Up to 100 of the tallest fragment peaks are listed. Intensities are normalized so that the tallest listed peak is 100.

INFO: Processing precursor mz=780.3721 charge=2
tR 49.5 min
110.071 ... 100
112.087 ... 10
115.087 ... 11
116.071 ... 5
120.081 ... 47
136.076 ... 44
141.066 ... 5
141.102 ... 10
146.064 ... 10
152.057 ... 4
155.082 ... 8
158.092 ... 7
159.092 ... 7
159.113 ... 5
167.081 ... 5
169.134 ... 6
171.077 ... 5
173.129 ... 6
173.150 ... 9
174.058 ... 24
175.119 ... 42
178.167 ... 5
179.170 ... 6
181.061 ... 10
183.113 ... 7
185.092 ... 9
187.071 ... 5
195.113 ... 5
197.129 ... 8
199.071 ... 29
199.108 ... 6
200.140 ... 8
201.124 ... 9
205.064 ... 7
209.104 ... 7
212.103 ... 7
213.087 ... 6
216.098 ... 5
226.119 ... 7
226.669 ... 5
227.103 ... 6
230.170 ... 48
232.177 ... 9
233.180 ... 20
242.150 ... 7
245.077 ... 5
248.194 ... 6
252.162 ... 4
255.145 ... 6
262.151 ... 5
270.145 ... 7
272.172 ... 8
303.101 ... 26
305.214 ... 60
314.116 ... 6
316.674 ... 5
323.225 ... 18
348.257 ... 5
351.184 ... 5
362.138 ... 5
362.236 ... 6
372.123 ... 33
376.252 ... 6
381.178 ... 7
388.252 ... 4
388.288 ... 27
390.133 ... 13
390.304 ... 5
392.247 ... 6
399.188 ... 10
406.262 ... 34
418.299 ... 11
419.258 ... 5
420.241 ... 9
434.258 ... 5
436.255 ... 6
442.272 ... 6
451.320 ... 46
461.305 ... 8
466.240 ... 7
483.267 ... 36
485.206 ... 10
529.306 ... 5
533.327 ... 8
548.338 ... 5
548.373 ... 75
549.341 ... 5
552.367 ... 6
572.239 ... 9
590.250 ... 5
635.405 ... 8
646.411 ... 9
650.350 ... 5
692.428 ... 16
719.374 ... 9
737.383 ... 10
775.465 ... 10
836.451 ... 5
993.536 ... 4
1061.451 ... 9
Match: [+42.0106]-MESISMM[+15.9949]GSPK[+304.2071] - favoured; or [+42.0106]-MESISM[+15.9949]MGSPK[+304.2071] - outside chance
Localization is not certain.
From protein: Metalloreductase STEAP2 (STEAP2, Q8NFT2) | Location: 1-11 | Measured neutral mass: 1558.730 Da
Assignments (best match): y1 451.320, y2 548.373, y3 635.405, y4 692.428, b1 174.058, b2 303.101, b3 390.133, b5 590.250, y5-CH4SO 775.465, y7-CH4SO 993.536, b3-H2O 372.123, b4-H2O 485.206, b5-H2O 572.239, a1 146.064, a3 362.138, intact tag 305.214

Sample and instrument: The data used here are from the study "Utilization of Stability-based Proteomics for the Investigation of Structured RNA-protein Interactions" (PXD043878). The sample under study is from Homo sapiens. Conditions of this sample: strain: LNCaP; material: nuclear lysate. Protein cleavage by trypsin. The fragmentation method was HCD, and the measurements were made on Orbitrap Exploris 480.